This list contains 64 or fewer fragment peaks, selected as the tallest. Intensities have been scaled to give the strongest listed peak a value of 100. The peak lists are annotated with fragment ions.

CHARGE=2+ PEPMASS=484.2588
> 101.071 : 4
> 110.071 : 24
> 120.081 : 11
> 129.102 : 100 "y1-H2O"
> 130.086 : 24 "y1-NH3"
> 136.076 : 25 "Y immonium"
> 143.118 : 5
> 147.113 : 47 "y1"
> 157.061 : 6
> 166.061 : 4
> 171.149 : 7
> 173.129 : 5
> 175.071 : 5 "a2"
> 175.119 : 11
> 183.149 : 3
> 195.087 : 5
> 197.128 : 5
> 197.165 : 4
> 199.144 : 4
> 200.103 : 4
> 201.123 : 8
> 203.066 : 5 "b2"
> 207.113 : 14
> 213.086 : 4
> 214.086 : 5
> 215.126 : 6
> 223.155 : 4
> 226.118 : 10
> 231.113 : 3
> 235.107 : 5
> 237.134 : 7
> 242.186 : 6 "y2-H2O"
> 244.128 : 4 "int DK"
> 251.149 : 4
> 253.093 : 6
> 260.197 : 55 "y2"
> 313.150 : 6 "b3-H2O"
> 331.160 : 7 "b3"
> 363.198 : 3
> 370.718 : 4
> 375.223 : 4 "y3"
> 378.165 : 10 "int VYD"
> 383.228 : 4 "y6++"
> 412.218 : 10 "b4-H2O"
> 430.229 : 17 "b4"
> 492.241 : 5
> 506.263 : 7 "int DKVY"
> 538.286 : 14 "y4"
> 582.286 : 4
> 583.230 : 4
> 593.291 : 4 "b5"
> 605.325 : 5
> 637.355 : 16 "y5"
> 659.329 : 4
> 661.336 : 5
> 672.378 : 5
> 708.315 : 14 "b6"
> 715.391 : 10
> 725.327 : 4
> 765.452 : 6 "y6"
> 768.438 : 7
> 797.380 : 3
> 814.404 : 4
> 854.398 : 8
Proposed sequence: SDKVYDIK
Conf.: 99%
Molecular formula: C43H70N10O15 | Monoisotopic mass: 966.5022 Da | Share of listed intensity explained: 60% | Order not shown by the fragments: S1-D2

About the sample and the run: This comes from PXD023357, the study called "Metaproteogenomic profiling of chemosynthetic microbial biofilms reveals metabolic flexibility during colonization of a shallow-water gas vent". Sample conditions: organism: microbial mat metagenome (Epsilon- and Gammaproteobacteria); material: filamentous microbial biofilm; setting: shallow-water marine gas vent, about 3 m depth; extract: total protein, Laemmli buffer and urea, in-gel trypsin digest; method: label-free nanoLC-MS/MS, C18, Q Exactive HF, data-dependent acquisition. Protease: trypsin.